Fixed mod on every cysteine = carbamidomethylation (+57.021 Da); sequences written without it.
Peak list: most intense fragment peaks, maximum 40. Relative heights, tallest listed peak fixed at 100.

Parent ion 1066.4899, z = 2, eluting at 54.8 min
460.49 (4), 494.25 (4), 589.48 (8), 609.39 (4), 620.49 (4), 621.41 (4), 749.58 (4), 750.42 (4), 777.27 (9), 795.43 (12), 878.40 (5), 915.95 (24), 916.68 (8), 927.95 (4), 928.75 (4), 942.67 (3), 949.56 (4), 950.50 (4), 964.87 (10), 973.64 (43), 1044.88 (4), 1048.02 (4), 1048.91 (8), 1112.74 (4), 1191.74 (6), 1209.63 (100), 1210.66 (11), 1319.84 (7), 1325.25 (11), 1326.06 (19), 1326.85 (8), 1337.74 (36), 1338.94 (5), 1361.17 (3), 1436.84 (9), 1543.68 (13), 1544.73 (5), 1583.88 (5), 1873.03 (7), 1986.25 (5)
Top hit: ADDSCFVKPYMNDETVIK
Confidence: 99%
Monoisotopic mass: 2130.9602 Da
Precursor mass error: +2.4 ppm
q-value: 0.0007
Precursor neutral mass: 2130.965 Da
Order not shown by the fragments: A1-D2, S4-C5, M11-D13, T15-V16, I17-K18
Fragment annotation: 460.49 (y4); 589.48 (y5); 777.27 (b7-18); 795.43 (b7); 915.95 (y15(2+)); 949.56 (y8); 973.64 (y16(2+)); 1112.74 (y9); 1191.74 (y10-18); 1209.63 (y10); 1210.66 (y10 M+1); 1319.84 (y11-18); 1337.74 (y11); 1436.84 (y12); 1543.68 (b13); 1544.73 (b13 M+1); 1583.88 (y13); 1873.03 (b16)

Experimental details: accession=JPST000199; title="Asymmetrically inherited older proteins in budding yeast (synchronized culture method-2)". The sample was obtained from Saccharomyces cerevisiae. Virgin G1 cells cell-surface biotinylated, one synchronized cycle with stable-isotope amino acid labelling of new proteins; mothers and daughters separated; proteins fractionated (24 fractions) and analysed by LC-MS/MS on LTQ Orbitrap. Conditions of this sample: run type: fraction series; material: daughter cells; time: one synchronized cell cycle from virgin G1 cells; fraction: 2. Proteins were digested with trypsin. Spectrometer: LTQ Orbitrap. Low-resolution MS/MS; allow 0.5 m/z on fragment masses.